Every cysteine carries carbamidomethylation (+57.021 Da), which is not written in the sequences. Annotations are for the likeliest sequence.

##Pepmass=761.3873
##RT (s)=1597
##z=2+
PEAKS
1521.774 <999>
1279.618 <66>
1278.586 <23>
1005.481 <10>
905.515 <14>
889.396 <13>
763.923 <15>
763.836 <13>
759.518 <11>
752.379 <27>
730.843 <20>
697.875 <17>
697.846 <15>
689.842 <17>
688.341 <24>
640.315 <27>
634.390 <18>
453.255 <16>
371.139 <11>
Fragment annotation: 1521.774 -> precursor, 752.379 -> precursor-H2O²⁺, 688.341 -> b11²⁺, 634.390 -> y5, 453.255 -> y7²⁺, 905.515 -> y7, 371.139 -> b3-H2O
Call: EMQLDRDVYKPK
Confidence: high
Modified residues: none
Chemical formula: C66H108N18O21S
Theoretical neutral mass: 1520.7657 Da
Matched intensity: 82%
Backbone bonds with an ion: 3 of 11
Neutral mass: 1520.760 Da
Residues whose order the peaks leave open: E1-D5, R6-D7, V8-P11

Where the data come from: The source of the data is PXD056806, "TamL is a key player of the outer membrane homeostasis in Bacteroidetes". Taxonomy: Flavobacterium johnsoniae. Sample conditions: medium: CYE medium. Digestion of the proteins employed trypsin. The instrument used was timsTOF Pro.